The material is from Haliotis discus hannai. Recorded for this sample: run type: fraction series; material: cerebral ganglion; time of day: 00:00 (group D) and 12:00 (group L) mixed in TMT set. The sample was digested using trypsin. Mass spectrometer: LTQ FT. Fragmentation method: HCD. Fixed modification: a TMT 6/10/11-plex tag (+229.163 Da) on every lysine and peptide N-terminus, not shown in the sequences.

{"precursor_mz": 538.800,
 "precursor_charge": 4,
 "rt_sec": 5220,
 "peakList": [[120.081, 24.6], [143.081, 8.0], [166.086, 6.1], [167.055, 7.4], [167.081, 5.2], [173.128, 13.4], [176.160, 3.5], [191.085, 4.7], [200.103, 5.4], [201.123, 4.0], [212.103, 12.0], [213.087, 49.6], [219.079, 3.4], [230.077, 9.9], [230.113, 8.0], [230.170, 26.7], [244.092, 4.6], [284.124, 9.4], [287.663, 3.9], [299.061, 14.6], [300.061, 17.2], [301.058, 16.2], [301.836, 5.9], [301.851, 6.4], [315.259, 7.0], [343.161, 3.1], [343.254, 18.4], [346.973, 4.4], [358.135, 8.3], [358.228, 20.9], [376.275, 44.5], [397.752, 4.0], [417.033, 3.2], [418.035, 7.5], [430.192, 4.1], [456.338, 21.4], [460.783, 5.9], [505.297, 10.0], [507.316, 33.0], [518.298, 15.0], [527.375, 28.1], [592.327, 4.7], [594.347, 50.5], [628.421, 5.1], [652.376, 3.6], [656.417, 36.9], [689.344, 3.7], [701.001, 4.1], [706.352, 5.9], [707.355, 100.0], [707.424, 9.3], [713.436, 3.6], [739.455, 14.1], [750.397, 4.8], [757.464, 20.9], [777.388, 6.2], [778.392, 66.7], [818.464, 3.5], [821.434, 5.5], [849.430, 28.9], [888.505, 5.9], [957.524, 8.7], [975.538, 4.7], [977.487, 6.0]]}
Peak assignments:
230.170 cleaved tag
315.259 a1
343.161 internal IND
343.254 b1
358.135 internal NDQ
376.275 y1
430.192 internal SIND
456.338 b2
507.316 y2
527.375 b3
594.347 y3
628.421 a4
656.417 b4
739.455 b5-H2O
757.464 b5
818.464 y5-NH3
888.505 b6
957.524 b7-H2O
975.538 b7
Likeliest peptide: ILAETMSINDQLSMK
Probability correct: 0.99
Modifications: only the fixed ones | Chemical formula: C87[13C]8H164N20[15N]2O29S2 | Theoretical neutral mass: 2151.1685 Da | Source protein: Paramyosin (A0A286QYA2) | Location: 783-797 | Observed mass: 2151.171 Da | Stretches of unproven order: I8-L12